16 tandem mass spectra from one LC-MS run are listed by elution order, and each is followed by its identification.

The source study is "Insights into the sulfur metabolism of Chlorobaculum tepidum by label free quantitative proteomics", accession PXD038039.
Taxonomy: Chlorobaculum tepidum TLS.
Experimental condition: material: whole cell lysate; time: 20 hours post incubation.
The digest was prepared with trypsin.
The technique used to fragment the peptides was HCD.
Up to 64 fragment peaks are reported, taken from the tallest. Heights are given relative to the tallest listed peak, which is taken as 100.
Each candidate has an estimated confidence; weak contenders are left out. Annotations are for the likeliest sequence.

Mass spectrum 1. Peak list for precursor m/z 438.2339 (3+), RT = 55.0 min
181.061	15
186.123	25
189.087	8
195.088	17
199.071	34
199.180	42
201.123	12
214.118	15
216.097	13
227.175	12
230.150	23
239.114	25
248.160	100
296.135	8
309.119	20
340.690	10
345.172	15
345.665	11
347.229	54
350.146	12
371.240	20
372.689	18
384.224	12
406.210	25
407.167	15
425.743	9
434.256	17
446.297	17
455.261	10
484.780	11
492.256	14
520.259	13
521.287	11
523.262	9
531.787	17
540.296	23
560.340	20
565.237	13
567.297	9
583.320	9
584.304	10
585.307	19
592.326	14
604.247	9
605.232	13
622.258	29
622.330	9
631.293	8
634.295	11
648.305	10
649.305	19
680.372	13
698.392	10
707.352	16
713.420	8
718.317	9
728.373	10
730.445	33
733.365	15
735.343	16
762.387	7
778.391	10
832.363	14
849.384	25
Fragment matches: 186.123 = int(NV-CO); 189.087 = a2; 195.088 = int(HG); 199.071 = b2-H2O; 201.123 = int(VT); 214.118 = int(NV); 216.097 = int(SQ); 230.150 = y2-H2O; 239.114 = int(TH); 248.160 = y2; 296.135 = int(THG); 347.229 = y3; 384.224 = int(GLNV); 425.743 = y8-NH3^2+; 434.256 = y8^2+; 446.297 = y4; 484.780 = y9^2+; 540.296 = y10-NH3^2+; 560.340 = y5; 565.237 = b5-H2O; 583.320 = y11-H2O^2+; 592.326 = y11^2+; 622.258 = b6-H2O; 713.420 = y7-NH3; 730.445 = y7; 735.343 = b7-H2O; 849.384 = b8-H2O
Suggested sequence: ESQTHGLNVVTK (prob. 99%)
Intensity explained: 54%; Neutral mass: 1311.680 Da

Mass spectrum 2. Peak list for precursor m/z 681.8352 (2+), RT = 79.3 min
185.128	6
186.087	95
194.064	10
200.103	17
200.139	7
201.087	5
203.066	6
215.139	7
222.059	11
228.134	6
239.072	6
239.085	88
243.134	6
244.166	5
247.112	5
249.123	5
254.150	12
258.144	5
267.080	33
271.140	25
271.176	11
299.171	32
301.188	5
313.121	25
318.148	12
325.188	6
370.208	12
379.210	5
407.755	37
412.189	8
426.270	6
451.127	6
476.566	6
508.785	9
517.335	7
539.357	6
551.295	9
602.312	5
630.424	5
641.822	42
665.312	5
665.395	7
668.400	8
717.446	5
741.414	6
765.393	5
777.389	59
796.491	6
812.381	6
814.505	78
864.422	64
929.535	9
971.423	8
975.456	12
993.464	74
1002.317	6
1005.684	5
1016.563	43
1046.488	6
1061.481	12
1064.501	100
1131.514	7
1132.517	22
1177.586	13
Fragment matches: 185.128 = int(IA); 186.087 = b2; 200.139 = int(NI-CO); 201.087 = int(AE); 228.134 = int(NI); 271.176 = a3; 299.171 = b3; 370.208 = b4; 551.295 = y4; 777.389 = y6; 812.381 = b8; 864.422 = y7; 975.456 = y8-H2O; 993.464 = y8; 1046.488 = y9-H2O; 1064.501 = y9; 1177.586 = y10
Suggested sequence: ANIAESPENYVR (prob. 99%)
Intensity explained: 44%; Neutral mass: 1361.656 Da

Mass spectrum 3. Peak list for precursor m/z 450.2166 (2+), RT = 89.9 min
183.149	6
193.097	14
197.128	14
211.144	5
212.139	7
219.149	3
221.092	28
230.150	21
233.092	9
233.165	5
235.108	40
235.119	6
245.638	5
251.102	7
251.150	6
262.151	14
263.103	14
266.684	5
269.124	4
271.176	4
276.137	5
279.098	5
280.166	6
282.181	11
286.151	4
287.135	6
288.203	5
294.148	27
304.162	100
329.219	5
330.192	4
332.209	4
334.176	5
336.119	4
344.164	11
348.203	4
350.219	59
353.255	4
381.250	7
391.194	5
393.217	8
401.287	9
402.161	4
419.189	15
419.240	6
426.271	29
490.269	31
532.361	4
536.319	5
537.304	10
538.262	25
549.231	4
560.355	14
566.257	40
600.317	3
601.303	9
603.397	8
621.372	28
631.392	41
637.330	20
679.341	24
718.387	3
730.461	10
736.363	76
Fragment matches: 193.097 = a2; 221.092 = b2; 286.151 = y2-H2O; 287.135 = y2-NH3; 304.162 = y2; 334.176 = b3; 402.161 = y3-NH3; 419.189 = y3; 549.231 = y4-NH3; 566.257 = y4; 679.341 = y5; 736.363 = y6
Suggested sequence: YGLFDER (prob. 99%)
Intensity explained: 35%; Neutral mass: 898.419 Da
Probably co-isolated: VLHPLAVQPVM[Oxidation]K, charge 3, m/z 449.93; its peaks: 294.148 = y2; 350.219 = b3; 393.217 = y3; 490.269 = y4; 560.355 = b5; 631.392 = b6; 730.461 = b7

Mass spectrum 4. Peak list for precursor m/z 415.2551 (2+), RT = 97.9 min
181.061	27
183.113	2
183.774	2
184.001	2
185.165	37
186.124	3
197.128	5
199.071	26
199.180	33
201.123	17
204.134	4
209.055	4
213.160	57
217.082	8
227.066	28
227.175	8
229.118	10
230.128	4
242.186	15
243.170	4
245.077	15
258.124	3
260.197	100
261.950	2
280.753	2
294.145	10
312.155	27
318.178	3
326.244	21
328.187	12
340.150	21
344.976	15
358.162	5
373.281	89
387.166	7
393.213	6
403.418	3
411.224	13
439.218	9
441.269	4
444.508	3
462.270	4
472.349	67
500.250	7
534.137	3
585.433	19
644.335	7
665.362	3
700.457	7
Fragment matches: 185.165 = int(IV-CO); 199.180 = int(LL-CO); 201.123 = int(DI-CO); 213.160 = int(IV); 217.082 = a2; 227.066 = b2-H2O; 227.175 = int(LL); 229.118 = int(DI); 242.186 = y2-H2O; 243.170 = y2-NH3; 245.077 = b2; 260.197 = y2; 326.244 = int(IVL); 328.187 = int(DIV); 340.150 = b3-H2O; 358.162 = b3; 373.281 = y3; 439.218 = b4-H2O; 441.269 = int(DIVL); 472.349 = y4; 585.433 = y5; 700.457 = y6
Suggested sequence: EDIVLLK (prob. 99%)
Intensity explained: 75%; Neutral mass: 828.496 Da

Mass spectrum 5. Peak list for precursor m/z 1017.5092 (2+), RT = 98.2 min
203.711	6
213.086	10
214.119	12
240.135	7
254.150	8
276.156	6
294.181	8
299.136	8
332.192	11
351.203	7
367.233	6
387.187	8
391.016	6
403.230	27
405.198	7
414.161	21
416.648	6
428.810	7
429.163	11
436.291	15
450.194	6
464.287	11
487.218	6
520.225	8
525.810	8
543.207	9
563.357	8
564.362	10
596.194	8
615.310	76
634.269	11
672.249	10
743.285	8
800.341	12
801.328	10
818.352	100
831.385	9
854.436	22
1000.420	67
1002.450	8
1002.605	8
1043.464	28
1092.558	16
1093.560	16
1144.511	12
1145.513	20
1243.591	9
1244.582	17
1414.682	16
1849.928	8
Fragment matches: 214.119 = b2; 254.150 = int(PVG); 294.181 = int(PPV); 332.192 = y3; 351.203 = int(PPVG); 367.233 = int(PVGL); 403.230 = y4; 429.163 = int(PDTD); 464.287 = int(PPVGL); 563.357 = int(PPVGLV); 615.310 = y6; 831.385 = y8; 1043.464 = y10; 1144.511 = y11; 1243.591 = y12
Suggested sequence: VNNPPVGLVTPDTDPDAGQK (prob. 90%)
Intensity explained: 32%; Neutral mass: 2033.004 Da

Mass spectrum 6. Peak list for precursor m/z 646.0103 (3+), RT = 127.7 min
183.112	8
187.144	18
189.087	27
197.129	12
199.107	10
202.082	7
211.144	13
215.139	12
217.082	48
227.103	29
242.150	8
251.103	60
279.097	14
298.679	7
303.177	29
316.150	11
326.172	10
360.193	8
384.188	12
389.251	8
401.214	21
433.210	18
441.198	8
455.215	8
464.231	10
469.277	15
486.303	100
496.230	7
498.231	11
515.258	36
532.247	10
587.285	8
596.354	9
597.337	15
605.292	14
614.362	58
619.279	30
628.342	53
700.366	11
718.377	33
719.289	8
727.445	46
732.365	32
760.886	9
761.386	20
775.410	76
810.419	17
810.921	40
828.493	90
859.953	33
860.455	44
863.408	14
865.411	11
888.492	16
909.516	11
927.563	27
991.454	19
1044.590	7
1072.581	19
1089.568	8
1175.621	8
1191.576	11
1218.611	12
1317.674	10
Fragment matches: 211.144 = b2; 298.679 = y5-H2O^2+; 360.193 = int(PVY); 389.251 = y3; 469.277 = y4-NH3; 486.303 = y4; 596.354 = y5-H2O; 597.337 = y5-NH3; 605.292 = int(PVYSSA); 614.362 = y5; 700.366 = b7-H2O; 718.377 = b7; 727.445 = y6; 828.493 = y7; 865.411 = b8; 927.563 = y8; 991.454 = b10-H2O; 1191.576 = b12-H2O
Suggested sequence: IPVYSSAM[Oxidation]GSVTLQPTLR (prob. 99%)
Intensity explained: 35%; Neutral mass: 1935.009 Da
Probably co-isolated: SEVVGRPLAYMLSNDGAR, charge 3, m/z 645.66; its peaks: 217.082 = b2; 303.177 = y3; 316.150 = b3; 532.247 = y5; 619.279 = y6; 628.342 = b6; 732.365 = y7; 863.408 = y8; 909.516 = b9; 1072.581 = b10

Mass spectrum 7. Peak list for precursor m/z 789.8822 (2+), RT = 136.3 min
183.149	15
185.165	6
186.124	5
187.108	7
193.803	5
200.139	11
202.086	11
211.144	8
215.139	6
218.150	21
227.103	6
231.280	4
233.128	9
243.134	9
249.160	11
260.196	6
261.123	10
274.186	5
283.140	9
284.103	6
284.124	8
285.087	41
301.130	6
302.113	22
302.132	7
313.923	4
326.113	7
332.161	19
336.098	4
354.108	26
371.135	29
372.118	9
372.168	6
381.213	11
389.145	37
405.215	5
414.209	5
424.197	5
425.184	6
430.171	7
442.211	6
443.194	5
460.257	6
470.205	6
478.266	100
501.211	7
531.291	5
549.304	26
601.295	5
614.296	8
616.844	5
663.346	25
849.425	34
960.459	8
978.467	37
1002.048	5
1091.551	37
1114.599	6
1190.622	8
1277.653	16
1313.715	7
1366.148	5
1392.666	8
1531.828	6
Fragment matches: 187.108 = int(SV); 200.139 = y2-H2O; 215.139 = int(LE-CO); 218.150 = y2; 233.128 = int(PY-CO); 243.134 = int(LE); 261.123 = int(PY); 283.140 = int(NAP); 284.103 = b2-H2O; 284.124 = int(DSV-H2O); 301.130 = int(WN); 302.113 = b2; 302.132 = int(DSV); 332.161 = int(APY); 371.135 = b3-H2O; 372.168 = int(WNA); 381.213 = y3; 389.145 = b3; 430.171 = int(EWN); 460.257 = y4-H2O; 470.205 = b4-H2O; 478.266 = y4; 501.211 = int(EWNA); 549.304 = y5; 601.295 = b5; 663.346 = y6; 849.425 = y7; 960.459 = y8-H2O; 978.467 = y8; 1091.551 = y9; 1190.622 = y10; 1277.653 = y11; 1392.666 = y12
Suggested sequence: WDSVLEWNAPYAK (prob. 99%)
Intensity explained: 69%; Neutral mass: 1577.750 Da

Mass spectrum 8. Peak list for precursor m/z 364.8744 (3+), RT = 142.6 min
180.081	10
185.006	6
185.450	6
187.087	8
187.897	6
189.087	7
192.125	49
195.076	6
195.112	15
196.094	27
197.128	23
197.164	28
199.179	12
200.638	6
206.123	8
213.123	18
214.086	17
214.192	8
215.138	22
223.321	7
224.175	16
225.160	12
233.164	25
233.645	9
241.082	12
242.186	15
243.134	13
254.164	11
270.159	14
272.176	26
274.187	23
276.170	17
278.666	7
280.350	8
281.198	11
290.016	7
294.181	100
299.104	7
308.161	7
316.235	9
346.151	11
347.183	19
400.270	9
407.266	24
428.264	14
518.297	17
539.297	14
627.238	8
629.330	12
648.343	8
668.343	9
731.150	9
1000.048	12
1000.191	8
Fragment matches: 206.123 = b3-NH3^2+; 214.192 = a2; 224.175 = b2-H2O; 225.160 = b2-NH3; 242.186 = b2; 276.170 = y2-H2O; 294.181 = y2; 400.270 = a3; 407.266 = y3; 428.264 = b3; 518.297 = y4-H2O; 539.297 = b4-H2O; 668.343 = b5-H2O
Suggested sequence: KLWEELFK (prob. 90%)
Intensity explained: 32%; Neutral mass: 1091.601 Da

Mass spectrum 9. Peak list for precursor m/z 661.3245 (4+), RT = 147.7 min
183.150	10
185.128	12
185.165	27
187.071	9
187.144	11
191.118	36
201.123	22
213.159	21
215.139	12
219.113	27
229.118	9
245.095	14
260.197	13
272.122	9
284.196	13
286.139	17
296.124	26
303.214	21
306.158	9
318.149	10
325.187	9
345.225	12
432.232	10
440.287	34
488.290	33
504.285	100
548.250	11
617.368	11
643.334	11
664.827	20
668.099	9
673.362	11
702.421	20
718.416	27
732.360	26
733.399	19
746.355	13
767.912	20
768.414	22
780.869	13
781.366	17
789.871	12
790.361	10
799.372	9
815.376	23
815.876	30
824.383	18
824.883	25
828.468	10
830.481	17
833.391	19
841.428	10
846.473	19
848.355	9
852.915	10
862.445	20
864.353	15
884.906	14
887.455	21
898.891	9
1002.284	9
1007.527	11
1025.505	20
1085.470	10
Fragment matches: 260.197 = y2; 440.287 = y4-CH4SO; 504.285 = y4; 617.368 = y5; 664.827 = b12^2+; 718.416 = y6; 746.355 = b13^2+; 780.869 = b14-H2O^2+; 781.366 = b14-H2O^2+ isotope; 789.871 = b14^2+; 824.383 = b15-H2O^2+; 824.883 = b15-H2O^2+ isotope; 828.468 = y8-H2O; 833.391 = b15^2+; 846.473 = y8
Suggested sequence: KVTMQNLFHDGGYSSMGATIPM[Oxidation]IK (prob. 90%)
Intensity explained: 31%; Neutral mass: 2641.269 Da

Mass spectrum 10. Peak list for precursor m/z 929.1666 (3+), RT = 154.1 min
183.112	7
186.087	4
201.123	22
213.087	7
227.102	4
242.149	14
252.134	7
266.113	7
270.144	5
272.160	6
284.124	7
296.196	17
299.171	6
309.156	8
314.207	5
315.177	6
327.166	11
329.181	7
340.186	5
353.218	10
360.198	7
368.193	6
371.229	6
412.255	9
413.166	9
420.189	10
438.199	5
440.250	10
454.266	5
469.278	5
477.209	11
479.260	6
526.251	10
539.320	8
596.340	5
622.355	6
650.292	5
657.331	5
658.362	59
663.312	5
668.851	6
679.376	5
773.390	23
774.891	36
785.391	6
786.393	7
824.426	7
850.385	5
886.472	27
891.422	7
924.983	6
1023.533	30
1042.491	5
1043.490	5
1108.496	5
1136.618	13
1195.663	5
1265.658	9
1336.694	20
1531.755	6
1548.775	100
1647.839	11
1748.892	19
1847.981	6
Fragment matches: 183.112 = b2-H2O; 186.087 = int(QG); 201.123 = b2; 213.087 = int(PD); 242.149 = int(IQ); 252.134 = int(PAT-H2O); 270.144 = int(PAT); 272.160 = int(TGL); 284.124 = int(PDA); 296.196 = b3-H2O; 299.171 = int(IQG); 314.207 = b3; 327.166 = int(GPAT); 329.181 = int(SIQ); 360.198 = y3; 371.229 = int(TGLV); 413.166 = int(PDAE); 440.250 = int(PATGL); 479.260 = int(LHLD); 526.251 = int(PDAEL); 539.320 = int(PATGLV); 596.340 = b6; 658.362 = y6; 663.312 = int(PDAELH); 668.851 = y12^2+; 773.390 = y7; 774.891 = y14^2+; 824.426 = y15^2+; 886.472 = y8; 1023.533 = y9; 1136.618 = y10; 1265.658 = y11; 1336.694 = y12; 1531.755 = y14-NH3; 1548.775 = y14; 1647.839 = y15; 1748.892 = y16
Suggested sequence: LSIQGPATGLVTVPDAELHLDGQLANR (prob. 98%)
Intensity explained: 77%; Neutral mass: 2784.478 Da

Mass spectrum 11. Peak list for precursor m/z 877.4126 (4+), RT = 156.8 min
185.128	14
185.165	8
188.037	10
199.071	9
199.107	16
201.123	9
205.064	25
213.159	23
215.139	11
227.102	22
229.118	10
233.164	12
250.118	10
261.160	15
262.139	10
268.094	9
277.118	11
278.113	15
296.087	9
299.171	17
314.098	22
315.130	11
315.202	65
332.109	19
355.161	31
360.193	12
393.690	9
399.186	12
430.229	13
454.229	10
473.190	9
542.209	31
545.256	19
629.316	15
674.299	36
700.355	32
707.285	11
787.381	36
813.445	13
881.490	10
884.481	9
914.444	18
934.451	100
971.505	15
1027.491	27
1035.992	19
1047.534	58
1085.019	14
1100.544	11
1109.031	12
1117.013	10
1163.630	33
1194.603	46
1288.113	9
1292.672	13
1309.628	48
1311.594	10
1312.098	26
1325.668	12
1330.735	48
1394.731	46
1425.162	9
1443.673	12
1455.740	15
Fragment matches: 205.064 = b2; 629.316 = y5; 700.355 = y6; 813.445 = y7; 884.481 = y8; 914.444 = y16^2+; 971.505 = y9; 1027.491 = y18^2+; 1100.544 = y10; 1109.031 = y19^2+; 1311.594 = y22^2+; 1312.098 = y22^2+ isotope; 1425.162 = y24^2+; 1443.673 = y13
Suggested sequence: GM[Oxidation]LNPEQVEEFYPELRDPDMESAIAMVHSR (prob. 90%)
Intensity explained: 18%; Neutral mass: 3505.621 Da
Probably co-isolated: ESDLDFIFIEDDPAK, charge 2, m/z 877.41; its peaks: 315.202 = y3; 332.109 = b3; 430.229 = y4; 545.256 = y5; 674.299 = y6; 707.285 = b6; 787.381 = y7; 934.451 = y8; 1047.534 = y9; 1194.603 = y10; 1309.628 = y11

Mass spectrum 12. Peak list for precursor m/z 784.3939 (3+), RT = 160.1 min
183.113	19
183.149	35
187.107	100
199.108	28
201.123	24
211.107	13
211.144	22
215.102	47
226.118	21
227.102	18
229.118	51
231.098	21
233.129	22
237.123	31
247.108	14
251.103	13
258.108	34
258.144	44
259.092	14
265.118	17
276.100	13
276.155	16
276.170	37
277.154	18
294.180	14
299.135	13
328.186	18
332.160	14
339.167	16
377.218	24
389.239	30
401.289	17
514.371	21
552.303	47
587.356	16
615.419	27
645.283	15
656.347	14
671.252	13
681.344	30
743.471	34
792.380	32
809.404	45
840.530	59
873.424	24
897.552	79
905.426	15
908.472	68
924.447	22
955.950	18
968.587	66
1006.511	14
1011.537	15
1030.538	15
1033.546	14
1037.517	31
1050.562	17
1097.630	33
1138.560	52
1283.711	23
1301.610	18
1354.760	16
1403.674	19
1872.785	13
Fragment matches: 258.144 = y2-H2O; 276.155 = y2; 276.170 = b2; 294.180 = b5^2+; 377.218 = b3; 389.239 = y3; 552.303 = y4; 587.356 = b5; 681.344 = y5; 792.380 = y6-NH3; 809.404 = y6; 908.472 = y7; 1037.517 = y8; 1050.562 = b10; 1138.560 = y9
Suggested sequence: FKTPIFSGATYTEVQEYLEK (prob. 90%)
Intensity explained: 29%; Neutral mass: 2350.160 Da

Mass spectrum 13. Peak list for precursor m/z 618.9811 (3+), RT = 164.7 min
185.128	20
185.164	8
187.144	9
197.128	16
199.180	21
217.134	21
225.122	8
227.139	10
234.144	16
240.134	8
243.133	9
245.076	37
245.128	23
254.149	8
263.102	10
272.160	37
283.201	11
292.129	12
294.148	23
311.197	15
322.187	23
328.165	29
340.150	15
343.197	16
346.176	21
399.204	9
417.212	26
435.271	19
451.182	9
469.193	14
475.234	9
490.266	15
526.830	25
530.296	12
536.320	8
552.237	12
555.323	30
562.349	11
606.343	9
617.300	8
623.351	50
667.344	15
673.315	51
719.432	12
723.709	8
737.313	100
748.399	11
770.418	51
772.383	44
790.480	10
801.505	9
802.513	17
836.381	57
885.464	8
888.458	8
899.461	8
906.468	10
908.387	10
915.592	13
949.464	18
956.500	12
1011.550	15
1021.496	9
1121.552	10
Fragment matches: 254.149 = b3-H2O; 272.160 = b3; 294.148 = y2; 328.165 = int(PFT-H2O); 343.197 = b4; 346.176 = int(PFT); 417.212 = int(PFTA); 475.234 = y8^2+; 490.266 = b5; 530.296 = int(PFTAI); 552.237 = y4; 673.315 = y6-CH4SO; 737.313 = y6; 772.383 = y7-CH4SO; 836.381 = y7; 885.464 = y8-CH4SO; 888.458 = b9-H2O; 906.468 = b9; 949.464 = y8; 956.500 = y9-CH4SO; 1121.552 = y10
Suggested sequence: SALAFPFTAIVGQEEM[Oxidation]K (prob. 99%)
Intensity explained: 44%; Neutral mass: 1853.921 Da

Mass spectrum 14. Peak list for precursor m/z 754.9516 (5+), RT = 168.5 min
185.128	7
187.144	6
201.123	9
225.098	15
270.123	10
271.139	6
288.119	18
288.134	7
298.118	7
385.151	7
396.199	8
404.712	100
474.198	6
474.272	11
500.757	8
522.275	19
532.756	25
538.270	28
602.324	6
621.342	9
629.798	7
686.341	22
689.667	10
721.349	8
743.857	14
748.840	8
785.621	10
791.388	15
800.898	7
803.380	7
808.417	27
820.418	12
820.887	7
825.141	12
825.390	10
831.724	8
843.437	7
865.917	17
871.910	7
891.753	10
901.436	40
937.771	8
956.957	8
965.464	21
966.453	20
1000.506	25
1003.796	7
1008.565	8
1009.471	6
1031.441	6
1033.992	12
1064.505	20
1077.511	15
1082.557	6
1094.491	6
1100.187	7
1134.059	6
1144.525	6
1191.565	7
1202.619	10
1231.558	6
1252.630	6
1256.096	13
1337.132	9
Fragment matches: 201.123 = int(IS); 225.098 = int(SH); 288.119 = b3; 396.199 = y6-NH3^2+; 404.712 = y6^2+; 474.198 = b4; 629.798 = y10^2+; 686.341 = y11^2+; 689.667 = y17^3+; 743.857 = y12^2+; 791.388 = y6-NH3; 808.417 = y6; 865.917 = y14^2+; 891.753 = y22^3+; 901.436 = y15^2+; 956.957 = y16-NH3^2+; 965.464 = y16^2+; 966.453 = y24^3+; 1009.471 = y25^3+; 1033.992 = y17^2+; 1077.511 = y18^2+; 1094.491 = y9-NH3; 1134.059 = y19^2+; 1191.565 = y20^2+; 1337.132 = y22^2+
Suggested sequence: SAEWSALESHYQDISHQAMIDLFSTDPNRHER (prob. 99%)
Intensity explained: 52%; Neutral mass: 3769.722 Da
Probably co-isolated: LAGLLNNM[Oxidation]VASVPM[Oxidation]VMNAVMR, charge 3, m/z 755.05; its peaks: 185.128 = b2; 721.349 = y6; 820.418 = y7; 843.437 = b8; 1064.505 = y9

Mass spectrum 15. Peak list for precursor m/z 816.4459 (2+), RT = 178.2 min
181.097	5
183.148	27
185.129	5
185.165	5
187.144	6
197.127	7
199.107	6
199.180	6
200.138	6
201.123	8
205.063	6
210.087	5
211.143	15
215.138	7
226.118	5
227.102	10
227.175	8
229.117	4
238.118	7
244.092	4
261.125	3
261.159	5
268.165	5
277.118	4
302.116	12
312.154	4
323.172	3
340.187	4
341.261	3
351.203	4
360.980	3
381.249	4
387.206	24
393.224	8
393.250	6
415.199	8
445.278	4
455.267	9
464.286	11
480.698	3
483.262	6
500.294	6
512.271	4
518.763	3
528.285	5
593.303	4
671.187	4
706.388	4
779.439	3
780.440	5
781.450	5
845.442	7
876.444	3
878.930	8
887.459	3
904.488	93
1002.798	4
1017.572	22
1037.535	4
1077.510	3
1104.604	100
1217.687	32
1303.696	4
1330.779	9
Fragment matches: 181.097 = int(PT-H2O); 183.148 = int(PL-CO); 185.129 = int(LA); 187.144 = int(TL-CO); 197.127 = int(TL-H2O); 199.107 = int(PT); 199.180 = int(LL-CO); 201.123 = int(LS); 205.063 = b2; 211.143 = int(PL); 215.138 = int(TL); 227.175 = int(LL); 238.118 = b3-CH4SO; 268.165 = int(GPL); 302.116 = b3; 351.203 = b4-CH4SO; 381.249 = int(GPLL); 387.206 = a4; 393.224 = y3; 415.199 = b4; 464.286 = b5-CH4SO; 512.271 = int(PTLAE); 528.285 = b5; 593.303 = y5; 706.388 = y6; 887.459 = y8-NH3; 904.488 = y8; 1017.572 = y9; 1104.604 = y10; 1217.687 = y11; 1330.779 = y12
Suggested sequence: M[Oxidation]GPLLSLPTLAEAFR (prob. 99%)
Intensity explained: 75%; Neutral mass: 1630.877 Da

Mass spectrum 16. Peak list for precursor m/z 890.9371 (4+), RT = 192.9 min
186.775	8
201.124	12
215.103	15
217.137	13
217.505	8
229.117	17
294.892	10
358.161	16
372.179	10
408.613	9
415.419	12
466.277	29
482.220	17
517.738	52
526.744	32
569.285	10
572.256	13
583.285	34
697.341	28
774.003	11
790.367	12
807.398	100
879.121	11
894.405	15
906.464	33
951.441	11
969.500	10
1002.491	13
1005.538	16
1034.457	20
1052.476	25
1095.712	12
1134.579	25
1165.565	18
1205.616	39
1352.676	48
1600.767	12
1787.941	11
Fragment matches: 201.124 = int(VE-CO); 215.103 = int(DV); 229.117 = int(VE); 358.161 = int(IED); 466.277 = y3; 482.220 = b8-H2O^2+; 517.738 = b9-H2O^2+; 526.744 = b9^2+; 583.285 = b10^2+; 697.341 = b12^2+; 790.367 = y6-NH3; 807.398 = y6; 894.405 = b7; 906.464 = y7; 1005.538 = y8; 1034.457 = b9-H2O; 1052.476 = b9; 1134.579 = y9; 1165.565 = b10; 1205.616 = y10; 1352.676 = y11
Suggested sequence: EFIHTHESAIVEMIEDVDIFAEVVPEDKYR (prob. 90%)
Intensity explained: 77%; Neutral mass: 3559.719 Da